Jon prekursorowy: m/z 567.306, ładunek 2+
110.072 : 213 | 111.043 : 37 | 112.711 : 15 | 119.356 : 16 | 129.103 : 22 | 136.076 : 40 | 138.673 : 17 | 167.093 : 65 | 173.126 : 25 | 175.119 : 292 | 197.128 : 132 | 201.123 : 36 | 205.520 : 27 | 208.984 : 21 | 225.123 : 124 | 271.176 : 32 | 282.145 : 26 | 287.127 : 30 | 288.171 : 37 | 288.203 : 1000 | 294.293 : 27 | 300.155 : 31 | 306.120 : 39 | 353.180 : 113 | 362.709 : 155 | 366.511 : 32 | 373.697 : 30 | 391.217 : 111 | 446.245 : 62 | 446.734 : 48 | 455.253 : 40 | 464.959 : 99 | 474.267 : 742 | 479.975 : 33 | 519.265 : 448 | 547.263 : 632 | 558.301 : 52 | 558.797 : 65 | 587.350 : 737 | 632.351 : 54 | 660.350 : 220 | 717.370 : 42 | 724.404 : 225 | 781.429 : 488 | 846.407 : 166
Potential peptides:
#1 (-17.03)-QLQGHLGEIR, 99%
PTMs: cyclisation to pyroglutamate on the N-terminus
Chemical formula: C49H80N16O15
Share of listed intensity explained: 91%
Bonds covered: 8 of 9
Taxon: Homo sapiens
Precursor neutral mass: 1132.597 Da
Order not shown by the fragments: Q1-L2
Ions assigned: {"110.072": "imm(H)", "175.119": "y1", "197.128": "a2", "225.123": "b2", "271.176": "y2-NH3", "282.145": "LGE-H2O internal", "288.203": "y2", "300.155": "LGE internal", "353.180": "b3", "362.709": "y6^2+", "391.217": "y7^2+", "446.245": "y8-H2O^2+", "446.734": "y8-NH3^2+", "455.253": "y8^2+", "474.267": "y4", "519.265": "a5", "547.263": "b5", "558.301": "precursor-H2O^2+", "558.797": "precursor-NH3^2+", "587.350": "y5", "632.351": "a6", "660.350": "b6", "717.370": "b7", "724.404": "y6", "781.429": "y7", "846.407": "b8"}

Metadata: Derived from Homo sapiens. Proteins were subjected to digestion with trypsin. The fragments were produced by HCD.